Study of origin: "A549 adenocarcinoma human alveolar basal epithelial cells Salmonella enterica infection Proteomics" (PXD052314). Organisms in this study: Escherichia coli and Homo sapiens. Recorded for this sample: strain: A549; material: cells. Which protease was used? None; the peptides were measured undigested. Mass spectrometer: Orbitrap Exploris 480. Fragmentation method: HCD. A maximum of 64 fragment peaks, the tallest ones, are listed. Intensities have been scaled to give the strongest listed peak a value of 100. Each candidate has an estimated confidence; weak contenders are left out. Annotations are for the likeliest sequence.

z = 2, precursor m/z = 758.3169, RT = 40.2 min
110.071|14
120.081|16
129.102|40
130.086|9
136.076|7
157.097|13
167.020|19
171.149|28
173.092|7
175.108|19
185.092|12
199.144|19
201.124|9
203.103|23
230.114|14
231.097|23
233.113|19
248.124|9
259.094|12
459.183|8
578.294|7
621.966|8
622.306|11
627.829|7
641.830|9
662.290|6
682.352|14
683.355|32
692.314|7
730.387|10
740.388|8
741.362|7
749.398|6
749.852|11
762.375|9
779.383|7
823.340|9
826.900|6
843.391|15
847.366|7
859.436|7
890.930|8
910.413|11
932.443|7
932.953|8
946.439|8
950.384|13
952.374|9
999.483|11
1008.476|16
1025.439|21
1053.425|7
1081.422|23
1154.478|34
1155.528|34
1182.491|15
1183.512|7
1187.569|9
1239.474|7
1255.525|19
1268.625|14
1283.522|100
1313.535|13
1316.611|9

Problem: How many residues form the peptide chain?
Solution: Length: 13 residues.

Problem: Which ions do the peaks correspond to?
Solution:
233.113 → y2 +VD
1182.491 → y10
1313.535 → y11 +M
203.103 → b2 +TT
662.290 → b6
910.413 → b8 +FT
1025.439 → b9 +D
1154.478 → b10 +E
1283.522 → b11 +E
185.092 → b2-H2O
175.108 → a2
1255.525 → a11
120.081 → imm. F

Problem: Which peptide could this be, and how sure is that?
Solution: TTMGDRFTDEEVD, probability 0.99